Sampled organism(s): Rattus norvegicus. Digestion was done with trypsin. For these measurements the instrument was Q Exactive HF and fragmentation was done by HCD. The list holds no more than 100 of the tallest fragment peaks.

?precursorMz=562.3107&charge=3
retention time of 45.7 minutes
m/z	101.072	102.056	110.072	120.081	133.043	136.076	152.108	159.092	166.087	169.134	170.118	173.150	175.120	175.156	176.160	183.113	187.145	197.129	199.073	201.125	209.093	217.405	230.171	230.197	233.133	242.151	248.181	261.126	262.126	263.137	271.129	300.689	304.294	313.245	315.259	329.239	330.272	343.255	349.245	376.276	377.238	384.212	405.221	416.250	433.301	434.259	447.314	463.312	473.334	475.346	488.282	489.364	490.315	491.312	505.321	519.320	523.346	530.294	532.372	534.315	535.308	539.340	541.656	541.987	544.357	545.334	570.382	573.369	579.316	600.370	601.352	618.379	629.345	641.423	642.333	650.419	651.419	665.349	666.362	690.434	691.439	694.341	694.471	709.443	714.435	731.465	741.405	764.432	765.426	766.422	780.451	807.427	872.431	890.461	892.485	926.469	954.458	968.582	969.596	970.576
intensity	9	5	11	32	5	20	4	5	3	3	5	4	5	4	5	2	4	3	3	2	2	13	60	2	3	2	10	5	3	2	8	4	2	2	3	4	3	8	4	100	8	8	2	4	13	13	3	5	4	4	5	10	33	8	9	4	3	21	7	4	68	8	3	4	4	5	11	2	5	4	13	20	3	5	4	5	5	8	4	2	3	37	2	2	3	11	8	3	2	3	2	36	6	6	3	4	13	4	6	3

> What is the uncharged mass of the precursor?
The m/z less the proton mass (1.00728), all multiplied by 3, is 1683.910 Da.

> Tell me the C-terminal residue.
Lysine (K)

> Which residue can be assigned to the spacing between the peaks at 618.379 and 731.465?
The gap equals 113.086 and corresponds to leucine or isoleucine (L/I), which has a residue mass of 113.084.

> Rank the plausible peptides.
  [TMT6plex]-WYDLM[Oxidation]IQNK[TMT6plex] (secure, 99%)

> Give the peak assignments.
- y1, 376.276
- y2, 490.315
- y3, 618.379
- y4, 731.465
- b1, 416.250
- b2, 579.316
- b3, 694.341
- b4, 807.427
- b5, 954.458
- y3-18, 600.370
- y3-17, 601.352
- y4-17, 714.435
- b5-64, 890.461
- a5, 926.469
- immonium Q, 101.072
- immonium Y, 136.076
- immonium W, 159.092
- intact tag, 230.171